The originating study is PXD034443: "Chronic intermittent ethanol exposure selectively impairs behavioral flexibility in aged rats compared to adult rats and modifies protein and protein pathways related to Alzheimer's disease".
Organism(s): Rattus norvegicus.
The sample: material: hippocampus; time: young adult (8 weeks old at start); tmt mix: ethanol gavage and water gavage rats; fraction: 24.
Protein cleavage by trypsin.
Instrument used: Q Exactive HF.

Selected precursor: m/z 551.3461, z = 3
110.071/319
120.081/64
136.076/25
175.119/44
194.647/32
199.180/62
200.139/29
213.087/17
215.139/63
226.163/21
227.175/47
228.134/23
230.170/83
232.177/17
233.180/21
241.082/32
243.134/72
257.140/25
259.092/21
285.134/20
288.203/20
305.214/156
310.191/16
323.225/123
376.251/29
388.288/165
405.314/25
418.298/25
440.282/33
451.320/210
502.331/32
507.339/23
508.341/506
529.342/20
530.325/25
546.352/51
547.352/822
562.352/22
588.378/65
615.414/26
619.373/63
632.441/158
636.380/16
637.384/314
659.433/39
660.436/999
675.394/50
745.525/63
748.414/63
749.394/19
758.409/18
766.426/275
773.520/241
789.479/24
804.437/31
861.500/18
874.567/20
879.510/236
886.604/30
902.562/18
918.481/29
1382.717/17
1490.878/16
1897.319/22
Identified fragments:
- y1 +K[+304.2071], 451.320
- y1(2+), 226.163
- y2 +G, 508.341
- y3 +E, 637.384
- y4 +E, 766.426
- y5 +L, 879.510
- b2 +K[+304.2071]N, 547.352
- b3 +I, 660.436
- b4 +I, 773.520
- b5 +L, 886.604
- y3-H2O, 619.373
- y3-H2O(2+), 310.191
- y4-H2O, 748.414
- y4-NH3, 749.394
- y5-H2O, 861.500
- b2-H2O, 529.342
- b2-NH3, 530.325
- a1, 405.314
- a3, 632.441
- a4, 745.525
- internal II-CO, 199.180
- internal NI-CO, 200.139
- internal LE-CO, 215.139
- internal II, 227.175
- internal NI, 228.134
- internal EE-H2O, 241.082
- internal LE, 243.134
- internal EE, 259.092
- tag ion, 305.214
Sequence: K[+304.2071]NIILEEGK[+304.2071], very likely
PTMs: a TMTpro tag on K1 and a TMTpro tag on K9 | Molecular formula: C62[13C]14H132N14[15N]4O21 | Calculated mass: 1651.0166 Da | Precursor error: -0.0 ppm | Matched intensity: 75% | Cleavages seen: 7 of 8 | Precursor neutral mass: 1651.016 Da | Order not fixed by the main ion series: K1-N2